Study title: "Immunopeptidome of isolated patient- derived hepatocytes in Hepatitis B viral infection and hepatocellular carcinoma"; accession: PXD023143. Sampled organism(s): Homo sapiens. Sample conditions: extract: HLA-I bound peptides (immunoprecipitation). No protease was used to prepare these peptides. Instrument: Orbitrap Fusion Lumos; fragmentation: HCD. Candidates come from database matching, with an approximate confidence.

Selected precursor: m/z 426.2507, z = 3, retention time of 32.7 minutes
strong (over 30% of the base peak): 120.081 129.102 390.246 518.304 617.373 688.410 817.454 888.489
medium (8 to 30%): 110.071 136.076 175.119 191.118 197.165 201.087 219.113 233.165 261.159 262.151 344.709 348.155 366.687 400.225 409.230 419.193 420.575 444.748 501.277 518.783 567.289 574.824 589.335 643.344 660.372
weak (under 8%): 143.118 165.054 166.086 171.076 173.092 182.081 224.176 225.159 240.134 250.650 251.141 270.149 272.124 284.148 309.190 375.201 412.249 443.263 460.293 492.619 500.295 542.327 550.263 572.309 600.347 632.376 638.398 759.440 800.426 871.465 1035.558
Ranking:
* KLFAEAVQKSR - 99%
Molecular formula: C57H97N17O16
Calculated mass: 1275.7299 Da
Error: +0.3 ppm
Matched intensity: 71%
Bond coverage: 10 of 10
Source protein: Carbamoyl-phosphate synthase [ammonia], mitochondrial (CPS1, P31327)
Species: Homo sapiens
Stretches of unproven order: none
Fragment matches: 120.081 -> F immonium | 173.092 -> AE-CO internal | 175.119 -> y1 | 191.118 -> FA-CO internal | 201.087 -> AE internal | 219.113 -> FA internal | 224.176 -> b2-H2O | 225.159 -> b2-NH3 | 233.165 -> LF-CO internal | 250.650 -> y4-H2O++ | 251.141 -> y4-NH3++ | 261.159 -> LF internal | 262.151 -> y2 | 272.124 -> AEA internal | 309.190 -> y5++ | 344.709 -> y6++ | 348.155 -> FAE internal | 390.246 -> y3 | 400.225 -> y7-H2O++ | 409.230 -> y7++ | 419.193 -> FAEA internal | 420.575 -> prec-NH3+++ | 443.263 -> b4-NH3 | 444.748 -> y8++ | 460.293 -> b4 | 500.295 -> y4-H2O | 501.277 -> y4-NH3 | 518.304 -> y4 | 572.309 -> b5-NH3 | 574.824 -> y10++ | 589.335 -> b5 | 600.347 -> y5-NH3 | 617.373 -> y5 | 632.376 -> a6 | 643.344 -> b6-NH3 | 660.372 -> b6 | 688.410 -> y6 | 759.440 -> b7 | 800.426 -> y7-NH3 | 817.454 -> y7 | 871.465 -> y8-NH3 | 888.489 -> y8 | 1035.558 -> y9